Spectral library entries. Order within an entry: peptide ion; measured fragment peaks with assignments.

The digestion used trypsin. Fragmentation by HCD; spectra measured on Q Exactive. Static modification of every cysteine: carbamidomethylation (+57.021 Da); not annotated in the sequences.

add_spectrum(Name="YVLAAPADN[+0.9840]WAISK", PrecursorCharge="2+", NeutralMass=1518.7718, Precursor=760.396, ms2=[(110.07,0.13),(120.08,0.19),(129.10,0.26,"y1-H2O"),(130.09,0.07,"y1-NH3"),(136.08,1.00,"imm Y"),(141.10,0.07,"internal AP-CO"),(147.11,0.15,"y1"),(155.08,0.05),(157.13,0.09,"internal LA-CO"),(159.09,0.19,"imm W"),(169.10,0.06,"internal AP"),(169.13,0.08),(175.12,0.11),(183.11,0.05,"internal IS-H2O"),(183.15,0.06),(185.13,0.27,"internal LA"),(185.16,0.06,"internal VL-CO"),(187.14,0.08),(197.13,0.05),(199.18,0.06),(201.12,0.09,"internal IS"),(207.11,0.06),(211.14,0.05),(213.16,0.08,"internal VL"),(215.14,0.07),(234.14,0.11,"y2"),(235.11,0.09),(235.14,0.83,"a2"),(256.16,0.13,"internal LAA"),(261.16,0.05),(263.14,0.67,"b2"),(284.12,0.10,"internal PAD"),(284.20,0.11,"internal VLA"),(289.15,0.06),(306.14,0.11),(310.18,0.05),(334.18,0.10),(347.23,0.05,"y3"),(355.23,0.05,"internal VLAA"),(376.22,0.24,"b3"),(377.22,0.06),(391.23,0.05),(399.15,0.13,"internal PADN[+0.9840]"),(402.24,0.07),(405.21,0.08),(418.26,0.09,"y4"),(419.23,0.05),(447.26,0.08,"b4"),(501.75,0.14,"y9++"),(554.76,0.07),(597.75,0.06),(604.34,0.11,"y5"),(638.26,0.05),(656.27,0.17,"internal PADN[+0.9840]WA"),(719.37,0.05,"y6"),(750.41,0.06),(769.35,0.08),(787.44,0.11),(973.52,0.10),(1001.50,0.09),(1002.49,0.48,"y9"),(1073.53,0.15,"y10"),(1144.56,0.10,"y11"),(1257.65,0.09,"y12")])
Estimated confidence: 98%

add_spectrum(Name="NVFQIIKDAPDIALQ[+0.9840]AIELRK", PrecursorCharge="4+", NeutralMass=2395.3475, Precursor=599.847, ms2=[(165.10,0.11),(169.10,0.19,"internal AP"),(175.12,0.14),(185.13,0.11,"internal IA"),(186.12,1.00,"a2"),(187.11,0.07),(199.18,0.09),(200.10,0.07),(201.09,0.06,"internal Q[+0.9840]A"),(201.12,0.10),(213.09,0.20,"internal PD"),(214.12,0.22,"b2"),(215.14,0.10,"internal LQ[+0.9840]-CO"),(217.13,0.08),(242.15,0.07,"internal QI"),(243.13,0.14,"internal LQ[+0.9840]"),(245.13,0.06),(249.16,0.14),(257.13,0.05),(259.11,0.05),(261.13,0.05),(276.13,0.37,"internal FQ"),(288.20,0.07),(314.17,0.09,"internal ALQ[+0.9840]"),(315.17,0.08,"internal KDA"),(326.17,0.11,"internal PDI"),(327.13,0.12),(357.19,0.06),(365.23,0.06,"y6++"),(369.21,0.06),(389.22,0.14,"internal FQI"),(397.21,0.11,"internal APDI"),(416.30,0.21,"y3"),(486.30,0.08,"y8++"),(514.77,0.07),(521.82,0.07,"y9++"),(545.34,0.29,"y4"),(557.32,0.07),(571.32,0.07),(606.83,0.06),(640.33,0.10),(658.42,0.29,"y5"),(684.40,0.09,"y12++"),(686.42,0.05),(711.37,0.07),(728.42,0.05,"y19+++"),(728.75,0.10,"y19+++ iso1"),(729.46,0.53,"y6"),(730.41,0.06),(753.41,0.05),(777.43,0.06,"y14++"),(816.46,0.08),(824.45,0.08),(841.48,0.10,"y15++"),(858.50,0.46,"y7"),(888.50,0.06),(898.52,0.07),(914.53,0.05),(971.59,0.25,"y8"),(1028.54,0.16),(1042.63,0.20,"y9"),(1137.60,0.06),(1212.66,0.07),(1367.79,0.07,"y12")])
Estimated confidence: 99%